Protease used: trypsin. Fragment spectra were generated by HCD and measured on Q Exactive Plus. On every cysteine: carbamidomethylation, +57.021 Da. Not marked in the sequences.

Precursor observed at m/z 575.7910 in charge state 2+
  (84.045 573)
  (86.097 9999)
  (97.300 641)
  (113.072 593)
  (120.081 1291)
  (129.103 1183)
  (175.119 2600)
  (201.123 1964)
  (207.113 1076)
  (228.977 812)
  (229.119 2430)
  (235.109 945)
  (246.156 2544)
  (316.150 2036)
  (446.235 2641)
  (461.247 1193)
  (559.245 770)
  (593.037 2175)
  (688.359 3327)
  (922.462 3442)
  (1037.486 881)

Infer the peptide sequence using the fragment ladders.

For precursor m/z 575.7910 and charge 2+: neutral mass 1149.567 Da.

y ladder (C-terminus first), start = water + proton (19.018):
y1 175.119: +156.101 = R
y2 246.156: +71.037 = A
y4 446.235: +200.079 = a gap that may be A + E (this step gives no order)
y6 688.359: +242.124 = a gap that may be E + L/I, or K + N (this step gives no order)
y8 922.462: +234.103 = a gap that may be A + Y, or F + S, or H + P (this step gives no order)
y9 1037.486: +115.024 = D
Spacing between the final y ion and MH+: 113.09 = L/I

b ions, from the N-terminus, starting at a proton (1.007):
b2 229.119: +228.112 = a gap that may be D + L/I, or E + V, or M + P (this step gives no order)
b3 316.150: +87.031 = S

Between the cleavages of b 316.150 and y 688.359, by the precursor mass: 147.07 = F

Reading, N- to C-terminus: LDSF[gap 242.124][gap 200.079]AR (unresolved stretches are given as masses). Any L could be I.

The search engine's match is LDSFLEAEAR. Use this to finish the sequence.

242.124 = LE (calculated 242.127)
200.079 = AE (calculated 200.080)
The peptide's calculated mass is 1149.567 Da.

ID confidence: 99%
Fragment matches: 84.045: E-18 immonium | 86.097: L/I immonium | 120.081: F immonium | 175.119: y1 | 201.123: a2 | 207.113: internal SF-28 | 229.119: b2 | 235.109: internal SF | 246.156: y2 | 316.150: b3 | 446.235: y4 | 688.359: y6 | 922.462: y8 | 1037.486: y9